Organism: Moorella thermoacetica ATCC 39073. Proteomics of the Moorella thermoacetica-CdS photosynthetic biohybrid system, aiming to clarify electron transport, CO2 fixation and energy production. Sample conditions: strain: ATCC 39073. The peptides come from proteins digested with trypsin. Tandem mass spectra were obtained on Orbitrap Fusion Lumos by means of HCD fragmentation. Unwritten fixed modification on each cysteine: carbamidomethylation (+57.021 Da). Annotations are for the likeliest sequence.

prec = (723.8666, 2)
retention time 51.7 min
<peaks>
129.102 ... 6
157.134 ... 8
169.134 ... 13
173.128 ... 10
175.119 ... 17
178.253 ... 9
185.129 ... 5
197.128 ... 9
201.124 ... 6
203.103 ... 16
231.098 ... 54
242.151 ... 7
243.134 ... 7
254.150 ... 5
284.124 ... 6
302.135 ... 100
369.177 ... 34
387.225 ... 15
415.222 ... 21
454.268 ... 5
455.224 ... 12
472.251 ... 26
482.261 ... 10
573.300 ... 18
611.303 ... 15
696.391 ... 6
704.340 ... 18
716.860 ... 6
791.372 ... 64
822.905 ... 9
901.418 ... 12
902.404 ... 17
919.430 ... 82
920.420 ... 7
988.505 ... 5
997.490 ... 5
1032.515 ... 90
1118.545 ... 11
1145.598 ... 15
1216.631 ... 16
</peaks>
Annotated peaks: 175.119 y_1, 472.251 y_4, 573.300 y_5, 704.340 y_6, 791.372 y_7, 919.430 y_8, 1032.515 y_9, 1145.598 y_10, 1216.631 y_11, 231.098 b_2, 302.135 b_3, 415.222 b_4, 455.224 y_4-NH3, 901.418 y_8-H2O, 902.404 y_8-NH3, 284.124 b_3-H2O, 203.103 a_2, 387.225 a_4, 157.134 int. AI-CO, 185.129 int. AI, 242.151 int. IQ
Putative peptide: TEAIIQSMTPAER
Confidence: 99%
Calculated mass: 1445.7184 Da | Precursor mass error: +0.2 ppm | Bonds covered: 9 of 12 | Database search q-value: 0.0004 | Order not shown by the fragments: T1-E2, P10-E12